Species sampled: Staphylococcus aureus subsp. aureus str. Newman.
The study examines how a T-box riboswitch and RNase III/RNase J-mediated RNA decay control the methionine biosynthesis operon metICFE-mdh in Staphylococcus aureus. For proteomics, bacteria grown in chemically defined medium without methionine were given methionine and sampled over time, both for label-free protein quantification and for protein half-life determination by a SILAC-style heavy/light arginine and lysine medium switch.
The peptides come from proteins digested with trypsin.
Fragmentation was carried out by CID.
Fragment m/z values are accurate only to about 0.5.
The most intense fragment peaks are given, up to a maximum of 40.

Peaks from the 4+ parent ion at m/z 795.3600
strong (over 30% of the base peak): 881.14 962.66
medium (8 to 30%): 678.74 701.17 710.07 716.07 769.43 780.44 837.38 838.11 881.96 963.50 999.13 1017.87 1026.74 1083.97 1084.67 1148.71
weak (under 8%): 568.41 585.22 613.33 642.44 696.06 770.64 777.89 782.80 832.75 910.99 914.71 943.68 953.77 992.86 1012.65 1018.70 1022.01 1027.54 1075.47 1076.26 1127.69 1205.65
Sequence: ALK(+8.01)EYGVNEDQYSNEDEMFQLVHDMR(+10.01)
Estimated probability: 99%
Mods: a heavy SILAC label on K3 and a heavy SILAC label on R26
Chemical formula: C123[13C]12H202N30[15N]6O48S2
Calculated monoisotopic mass: 3177.4138 Da
Error: -0.9 ppm
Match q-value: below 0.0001
Protein: Fructose-bisphosphate aldolase class 1 (fda, A6QK93)
Residues: 29-54
Species: Staphylococcus aureus
Neutral mass: 3177.411 Da
Order not fixed by the main ion series: A1-Y5, G6-V7, S13-E15, D16-Q20, L21-V22, H23-R26
Assignments:
568.41 y(4)
613.33 b(5)
710.07 b(12)^2
716.07 y(11)^2
769.43 b(7)
780.44 y(6)
837.38 y(13)^2 or y(20)^3
881.14 y(14)^2
962.66 y(15)^2
999.13 y(24)^3 or b(25)^3
1012.65 b(9)
1026.74 y(16)^2
1083.97 y(17)^2
1148.71 y(18)^2
1205.65 y(19)^2